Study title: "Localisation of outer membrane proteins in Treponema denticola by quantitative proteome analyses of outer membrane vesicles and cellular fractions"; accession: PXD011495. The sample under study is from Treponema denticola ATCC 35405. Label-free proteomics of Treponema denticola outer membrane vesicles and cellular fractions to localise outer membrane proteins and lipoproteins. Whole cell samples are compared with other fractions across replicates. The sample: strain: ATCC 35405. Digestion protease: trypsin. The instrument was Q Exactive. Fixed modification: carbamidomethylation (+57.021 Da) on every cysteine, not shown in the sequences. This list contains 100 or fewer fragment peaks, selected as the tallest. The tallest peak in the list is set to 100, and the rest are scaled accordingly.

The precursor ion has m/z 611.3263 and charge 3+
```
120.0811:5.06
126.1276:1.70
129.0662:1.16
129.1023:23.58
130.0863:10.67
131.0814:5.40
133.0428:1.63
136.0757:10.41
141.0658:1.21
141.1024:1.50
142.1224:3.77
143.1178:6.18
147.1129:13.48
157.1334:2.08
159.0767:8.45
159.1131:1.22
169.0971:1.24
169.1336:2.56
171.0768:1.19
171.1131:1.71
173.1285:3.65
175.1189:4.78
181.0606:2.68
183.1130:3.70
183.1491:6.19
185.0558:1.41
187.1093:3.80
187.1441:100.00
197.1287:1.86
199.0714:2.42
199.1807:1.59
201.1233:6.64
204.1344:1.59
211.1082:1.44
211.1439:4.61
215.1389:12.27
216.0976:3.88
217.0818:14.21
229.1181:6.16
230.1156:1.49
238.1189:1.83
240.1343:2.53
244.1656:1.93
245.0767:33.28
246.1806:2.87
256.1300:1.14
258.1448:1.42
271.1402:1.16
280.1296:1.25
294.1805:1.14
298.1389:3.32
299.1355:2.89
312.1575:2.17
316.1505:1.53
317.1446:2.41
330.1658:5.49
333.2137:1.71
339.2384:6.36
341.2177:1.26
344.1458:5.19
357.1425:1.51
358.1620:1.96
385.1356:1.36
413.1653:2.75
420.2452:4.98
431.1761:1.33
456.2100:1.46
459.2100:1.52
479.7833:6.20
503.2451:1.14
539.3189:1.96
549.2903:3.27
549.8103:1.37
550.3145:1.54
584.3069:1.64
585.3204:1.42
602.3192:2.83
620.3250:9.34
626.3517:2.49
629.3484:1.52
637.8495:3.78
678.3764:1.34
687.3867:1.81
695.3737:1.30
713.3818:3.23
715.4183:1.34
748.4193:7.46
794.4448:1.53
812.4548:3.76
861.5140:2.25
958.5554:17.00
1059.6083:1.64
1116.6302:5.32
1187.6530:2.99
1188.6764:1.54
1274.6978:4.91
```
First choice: TLDEVSAGTPLKAESSVK
Confidence: 99%
Modifications: none | Calculated monoisotopic mass: 1830.9575 Da | Share of listed intensity explained: 81% | Backbone bonds with an ion: 16 of 17 | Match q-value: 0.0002
Assigned peaks: [(129.0662, "int(AG)"), (129.1023, "y1-H2O"), (130.0863, "y1-NH3"), (131.0814, "int(SA-CO)"), (141.0658, "int(SA-H2O)"), (147.1129, "y1"), (159.0767, "int(SA)"), (159.1131, "int(VS-CO)"), (169.0971, "int(VS-H2O)"), (183.1491, "int(PL-CO)"), (187.1093, "int(VS)"), (187.1441, "a2"), (197.1287, "b2-H2O"), (199.0714, "int(ES-H2O)"), (201.1233, "int(LD-CO)"), (211.1439, "int(PL)"), (215.1389, "b2"), (216.0976, "int(SAG)"), (217.0818, "int(ES)"), (229.1181, "int(LD)"), (230.1156, "int(AGT)"), (238.1189, "int(GTP-H2O)"), (240.1343, "int(VSA-H2O)"), (245.0767, "int(DE)"), (246.1806, "y2"), (256.1300, "int(GTP)"), (258.1448, "int(VSA)"), (298.1389, "int(EVS-H2O)"), (312.1575, "b3-H2O"), (316.1505, "int(EVS)"), (317.1446, "int(SAGT)"), (330.1658, "b3"), (333.2137, "y3"), (339.2384, "int(PLK)"), (344.1458, "int(DEV)"), (358.1620, "int(LDE)"), (420.2452, "y4"), (431.1761, "int(DEVS)"), (459.2100, "b4"), (479.7833, "y9 2+"), (539.3189, "int(PLKAE)"), (549.2903, "y5"), (549.8103, "y11-H2O 2+"), (550.3145, "y11-H2O 2+ iso1"), (602.3192, "y6-H2O"), (620.3250, "y6"), (626.3517, "int(PLKAES)"), (637.8495, "y13 2+"), (678.3764, "y14-H2O 2+"), (687.3867, "y14 2+"), (748.4193, "y7"), (861.5140, "y8"), (958.5554, "y9"), (1059.6083, "y10"), (1116.6302, "y11"), (1187.6530, "y12"), (1274.6978, "y13")]